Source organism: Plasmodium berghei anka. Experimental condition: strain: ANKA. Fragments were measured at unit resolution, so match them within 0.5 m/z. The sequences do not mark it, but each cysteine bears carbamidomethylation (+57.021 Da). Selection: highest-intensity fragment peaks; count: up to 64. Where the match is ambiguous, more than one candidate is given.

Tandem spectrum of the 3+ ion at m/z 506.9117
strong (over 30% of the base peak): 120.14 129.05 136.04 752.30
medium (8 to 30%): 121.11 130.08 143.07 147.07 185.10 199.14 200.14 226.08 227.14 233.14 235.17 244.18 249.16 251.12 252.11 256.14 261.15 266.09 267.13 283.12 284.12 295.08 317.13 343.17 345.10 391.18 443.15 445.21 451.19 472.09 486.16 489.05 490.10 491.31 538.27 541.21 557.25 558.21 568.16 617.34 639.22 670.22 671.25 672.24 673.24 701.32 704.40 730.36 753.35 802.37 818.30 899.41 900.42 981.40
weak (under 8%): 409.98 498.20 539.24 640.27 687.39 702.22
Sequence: DKFFYFNCLHK (99%)
Mods: only the fixed ones
Formula: C73H99N17O17S
Monoisotopic mass: 1517.7126 Da
Error: +0.5 ppm
Intensity explained: 45%
Bond coverage: 9 of 10
Order taken from the database: D1-K2
Annotation: 147.07: y1 +K; 284.12: y2 +H; 199.14: y3²⁺ +L; 557.25: y4 +C; 671.25: y5 +N; 818.30: y6 +F; 409.98: y6²⁺; 981.40: y7 +Y; 244.18: b2 +DK; 391.18: b3 +F; 538.27: b4 +F; 701.32: b5 +Y; 129.05: y1-H2O; 266.09: y2-H2O; 267.13: y2-NH3; 226.08: b2-H2O; 120.14: imm(F); 136.04: imm(Y); 672.24: y5+i